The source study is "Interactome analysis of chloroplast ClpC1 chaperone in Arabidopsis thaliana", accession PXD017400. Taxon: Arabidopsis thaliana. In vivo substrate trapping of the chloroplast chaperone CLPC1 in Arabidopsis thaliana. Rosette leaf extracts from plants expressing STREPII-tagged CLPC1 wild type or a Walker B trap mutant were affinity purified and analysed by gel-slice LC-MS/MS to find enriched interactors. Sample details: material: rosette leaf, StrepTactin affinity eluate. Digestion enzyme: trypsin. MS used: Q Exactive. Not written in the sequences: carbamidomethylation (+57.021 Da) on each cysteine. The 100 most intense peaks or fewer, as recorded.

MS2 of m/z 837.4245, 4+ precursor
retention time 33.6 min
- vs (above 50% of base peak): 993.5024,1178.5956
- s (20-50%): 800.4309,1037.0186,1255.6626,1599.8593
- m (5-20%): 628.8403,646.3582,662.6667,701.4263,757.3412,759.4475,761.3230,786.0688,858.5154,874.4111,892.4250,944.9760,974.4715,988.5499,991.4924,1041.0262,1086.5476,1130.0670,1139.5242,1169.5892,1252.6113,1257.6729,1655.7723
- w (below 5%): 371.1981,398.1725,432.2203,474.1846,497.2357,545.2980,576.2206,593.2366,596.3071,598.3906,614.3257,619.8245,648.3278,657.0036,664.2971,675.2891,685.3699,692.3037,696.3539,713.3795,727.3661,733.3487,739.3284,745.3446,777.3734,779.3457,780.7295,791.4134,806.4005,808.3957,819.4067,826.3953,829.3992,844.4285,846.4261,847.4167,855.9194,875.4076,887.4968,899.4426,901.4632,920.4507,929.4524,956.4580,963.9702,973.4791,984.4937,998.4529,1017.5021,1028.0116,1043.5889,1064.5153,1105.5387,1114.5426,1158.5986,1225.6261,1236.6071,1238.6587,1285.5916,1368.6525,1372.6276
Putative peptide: FMEANVSLVPSVSPSSDPSGRVDTWPTKVEK, probability 90%
Modified residues: none | Theoretical neutral mass: 3345.6551 Da | Matched intensity: 66% | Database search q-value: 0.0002 | Order not fixed by the main ion series: F1-N5, S16-D17, P18-D23, P26-K31
What each peak is: b5-NH3 = 576.2206; b5 = 593.2366; y18^3 = 662.6667; b6-NH3 = 675.2891; b6 = 692.3037; y6 = 701.4263; b7-H2O = 761.3230; b7 = 779.3457; y22^3 = 786.0688; y14-H2O^2 = 791.4134; y14^2 = 800.4309; b8-H2O = 874.4111; b8-H2O isotope = 875.4076; y7 = 887.4968; b8 = 892.4250; y16^2 = 901.4632; y17^2 = 944.9760; b9-H2O = 973.4791; b9-NH3 = 974.4715; y18-H2O^2 = 984.4937; y8 = 988.5499; b9 = 991.4924; y18^2 = 993.5024; y19-H2O^2 = 1028.0116; y19^2 = 1037.0186; b21-NH3^2 = 1064.5153; y20^2 = 1086.5476; y21^2 = 1130.0670; y22-H2O^2 = 1169.5892; y22^2 = 1178.5956; y14 = 1599.8593
Probable co-eluting peptide: TSSSIEKNYELPDGQVITIGAER/3 at m/z 836.43, with y4 = 432.2203; y6 = 646.3582; b8 = 847.4167; y10 = 1043.5889; b10 = 1139.5242; b11 = 1252.6113; y12 = 1255.6626